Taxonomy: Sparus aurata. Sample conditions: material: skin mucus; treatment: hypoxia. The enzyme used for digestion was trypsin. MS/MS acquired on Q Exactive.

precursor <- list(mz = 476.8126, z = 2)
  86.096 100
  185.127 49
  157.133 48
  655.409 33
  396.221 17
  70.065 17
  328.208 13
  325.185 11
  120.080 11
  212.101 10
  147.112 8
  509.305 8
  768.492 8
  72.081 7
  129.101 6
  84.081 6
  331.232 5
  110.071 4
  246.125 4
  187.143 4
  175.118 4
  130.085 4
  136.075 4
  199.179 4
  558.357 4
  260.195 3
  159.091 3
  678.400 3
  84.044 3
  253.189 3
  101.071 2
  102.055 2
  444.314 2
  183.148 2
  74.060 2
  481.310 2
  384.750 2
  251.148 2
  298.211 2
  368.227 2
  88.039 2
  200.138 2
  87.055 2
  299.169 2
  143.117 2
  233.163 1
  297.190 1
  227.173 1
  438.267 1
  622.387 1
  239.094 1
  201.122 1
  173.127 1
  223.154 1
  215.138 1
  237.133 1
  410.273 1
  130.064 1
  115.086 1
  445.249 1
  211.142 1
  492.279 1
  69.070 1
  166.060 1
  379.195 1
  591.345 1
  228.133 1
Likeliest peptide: ALLPNIAIK - high
PTMs: none
Formula: C45H81N11O11
Monoisotopic mass: 951.6117 Da
Explained intensity: 82%
Protein match: RNA helicase (DHX58, A0A671XPU7)
Protein positions: 660-668
Measured neutral mass: 951.611 Da
Fragment annotation: 70.065 = immonium P, 84.081 = immonium K-NH3, 86.096 = immonium L/I, 87.055 = immonium N, 129.101 = y_1-H2O+, 130.085 = y_1-NH3+, 147.112 = y_1+, 157.133 = a_2+, 183.148 = int LP-CO, 185.127 = b_2+, 199.179 = int LL-CO, 200.138 = int NI-CO, 211.142 = int LP, 212.101 = int PN, 227.173 = int LL, 228.133 = int NI, 260.195 = y_2+, 298.211 = b_3+, 299.169 = int NIA, 325.185 = int LPN, 328.208 = y_6++, 331.232 = y_3+, 384.750 = y_7++, 396.221 = int PNIA, 438.267 = int LLPN, 444.314 = y_4+, 481.310 = a_5+, 492.279 = b_5-NH3+, 509.305 = b_5+, 558.357 = y_5+, 622.387 = b_6+, 655.409 = y_6+, 768.492 = y_7+